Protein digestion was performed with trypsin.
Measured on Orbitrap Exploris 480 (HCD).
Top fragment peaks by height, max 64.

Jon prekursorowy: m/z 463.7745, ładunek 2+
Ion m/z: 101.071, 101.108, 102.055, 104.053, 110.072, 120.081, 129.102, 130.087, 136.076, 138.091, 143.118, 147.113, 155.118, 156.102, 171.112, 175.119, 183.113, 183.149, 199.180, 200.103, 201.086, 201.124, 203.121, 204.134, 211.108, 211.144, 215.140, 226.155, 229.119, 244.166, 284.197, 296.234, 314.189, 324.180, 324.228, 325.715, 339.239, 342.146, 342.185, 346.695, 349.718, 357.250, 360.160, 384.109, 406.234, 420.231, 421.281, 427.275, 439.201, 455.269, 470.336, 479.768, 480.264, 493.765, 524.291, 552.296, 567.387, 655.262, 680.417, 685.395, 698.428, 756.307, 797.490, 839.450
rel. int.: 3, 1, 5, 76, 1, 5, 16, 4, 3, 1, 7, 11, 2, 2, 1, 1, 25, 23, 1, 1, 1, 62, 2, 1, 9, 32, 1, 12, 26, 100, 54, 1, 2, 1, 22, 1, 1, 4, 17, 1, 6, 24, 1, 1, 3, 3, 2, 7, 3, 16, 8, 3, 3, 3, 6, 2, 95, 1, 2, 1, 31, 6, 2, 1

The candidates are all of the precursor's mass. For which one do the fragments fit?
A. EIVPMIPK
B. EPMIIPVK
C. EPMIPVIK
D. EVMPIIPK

Best fit: D

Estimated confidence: very high
Peak annotations: 101.108: immonium K | 102.055: a1 | 104.053: immonium M | 129.102: y1-H2O | 130.087: y1-NH3 | 147.113: y1 | 183.149: internal PI-CO | 201.124: a2 | 211.108: b2-H2O | 211.144: internal PI | 226.155: y2-H2O | 229.119: b2 | 244.166: y2 | 284.197: y5++ | 324.228: internal PII | 339.239: y3-H2O | 342.146: b3-H2O | 342.185: internal MPI | 349.718: y6++ | 357.250: y3 | 360.160: b3 | 421.281: internal PIIP | 439.201: b4-H2O | 455.269: internal MPII | 470.336: y4 | 567.387: y5 | 698.428: y6 | 797.490: y7